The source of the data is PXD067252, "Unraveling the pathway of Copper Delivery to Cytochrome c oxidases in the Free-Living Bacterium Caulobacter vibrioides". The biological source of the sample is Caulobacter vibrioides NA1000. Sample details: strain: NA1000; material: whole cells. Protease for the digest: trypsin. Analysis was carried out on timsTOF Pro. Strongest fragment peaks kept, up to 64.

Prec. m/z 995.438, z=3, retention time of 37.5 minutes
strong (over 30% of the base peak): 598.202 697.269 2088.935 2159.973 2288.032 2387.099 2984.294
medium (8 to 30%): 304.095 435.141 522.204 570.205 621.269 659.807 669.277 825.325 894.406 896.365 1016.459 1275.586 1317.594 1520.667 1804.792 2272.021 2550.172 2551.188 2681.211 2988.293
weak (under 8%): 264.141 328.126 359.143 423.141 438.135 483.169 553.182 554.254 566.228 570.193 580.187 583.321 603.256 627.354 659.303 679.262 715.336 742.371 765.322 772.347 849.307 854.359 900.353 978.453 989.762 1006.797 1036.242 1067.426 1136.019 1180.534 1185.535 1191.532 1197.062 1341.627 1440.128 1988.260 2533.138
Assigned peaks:
627.354 y5
742.371 y6 +D
1317.594 y11
659.303 y11²⁺
1804.792 y16
1016.459 y19²⁺ +GGI
2088.935 y20 +G
2159.973 y21 +A
2288.032 y22 +Q
2387.099 y23 +V
2550.172 y24 +Y
1275.586 y24²⁺
2681.211 y25 +M
894.406 y25³⁺
304.095 b3 +DGM
435.141 b4 +M
598.202 b5 +Y
697.269 b6 +V
825.325 b7 +Q
896.365 b8 +A
1067.426 b11 +GGG
1136.019 y22-NH3²⁺
1185.535 y23-NH3²⁺
2533.138 y24-NH3
580.187 b5-H2O
679.262 b6-H2O
570.205 a5
669.277 a6
989.762 precursor-NH3³⁺
2984.294 precursor
2551.188 y24 M+1
Top candidate: DGMMYVQAGGGIVADSDPDAEYDETLHK
Conf.: highly likely, 90%
Chemical formula: C126H190N32O48S2
Share of listed intensity explained: 80%
Backbone bonds with an ion: 12 of 27
Source protein: Anthranilate synthase component 1 (trpE, A0A0H3C9J6)
Protein positions: 471-498
Neutral mass: 2983.292 Da